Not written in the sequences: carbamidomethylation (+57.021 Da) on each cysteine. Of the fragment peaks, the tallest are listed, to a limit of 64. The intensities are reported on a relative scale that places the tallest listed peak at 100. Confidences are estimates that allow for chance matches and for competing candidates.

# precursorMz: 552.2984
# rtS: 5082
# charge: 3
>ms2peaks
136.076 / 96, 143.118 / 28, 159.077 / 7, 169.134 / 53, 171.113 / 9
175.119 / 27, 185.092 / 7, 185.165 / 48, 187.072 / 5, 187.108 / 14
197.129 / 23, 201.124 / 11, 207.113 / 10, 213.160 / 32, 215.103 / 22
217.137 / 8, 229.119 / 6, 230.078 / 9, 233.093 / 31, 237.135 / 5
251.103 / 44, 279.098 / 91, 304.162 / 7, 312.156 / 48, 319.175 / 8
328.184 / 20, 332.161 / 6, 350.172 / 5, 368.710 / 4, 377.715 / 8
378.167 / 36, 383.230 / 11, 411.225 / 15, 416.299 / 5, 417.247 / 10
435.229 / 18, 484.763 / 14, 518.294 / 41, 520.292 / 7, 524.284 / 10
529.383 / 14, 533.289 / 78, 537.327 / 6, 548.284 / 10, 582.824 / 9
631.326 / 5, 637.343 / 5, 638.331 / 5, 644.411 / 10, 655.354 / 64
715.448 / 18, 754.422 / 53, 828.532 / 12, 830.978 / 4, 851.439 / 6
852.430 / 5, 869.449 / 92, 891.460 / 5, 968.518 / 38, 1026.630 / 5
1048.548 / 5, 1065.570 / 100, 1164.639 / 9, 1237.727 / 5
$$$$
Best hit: YDVIVPVDVHTIER (secure)
Modifications: none; Molecular formula: C75H119N19O23; Precursor error: +0.5 ppm; Bonds covered: 12 of 13; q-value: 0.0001; Protein: Amidinotransferase (HMPREF0397_0388, D5RB03); Location: 282-295; Organism: Fusobacterium nucleatum; Precursor neutral mass: 1653.873 Da; Order taken from the database: Y1-D2
Assignments:
- 136.076: imm Y
- 169.134: int(VP-CO)
- 175.119: y1
- 185.165: int(VI-CO)
- 187.108: int(DV-CO)
- 197.129: int(VP)
- 213.160: int(VI)
- 215.103: int(DV)
- 237.135: int(VH)
- 251.103: a2
- 279.098: b2
- 304.162: y2
- 312.156: int(PVD)
- 319.175: y5-H2O++
- 328.184: y5++
- 350.172: a3
- 368.710: y6-H2O++
- 377.715: y6++
- 378.167: b3
- 411.225: int(VPVD)
- 417.247: y3
- 435.229: y7++
- 484.763: y8++
- 518.294: y4
- 524.284: y9-H2O++
- 533.289: y9++
- 548.284: int(PVDVH)
- 582.824: y10++
- 637.343: y5-H2O
- 638.331: y5-NH3
- 655.354: y5
- 754.422: y6
- 851.439: y7-H2O
- 852.430: y7-NH3
- 869.449: y7
- 968.518: y8
- 1048.548: y9-NH3
- 1065.570: y9
- 1164.639: y10

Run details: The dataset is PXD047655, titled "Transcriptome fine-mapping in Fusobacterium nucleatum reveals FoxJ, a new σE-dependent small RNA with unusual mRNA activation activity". The sample was sourced from Fusobacterium nucleatum subsp. nucleatum ATCC 23726. Sample conditions: strain: ATCC 23726; material: cells; genome: NZ_CP028109.1. Digestion of the proteins employed trypsin. Instrument and fragmentation method: Orbitrap Fusion, HCD.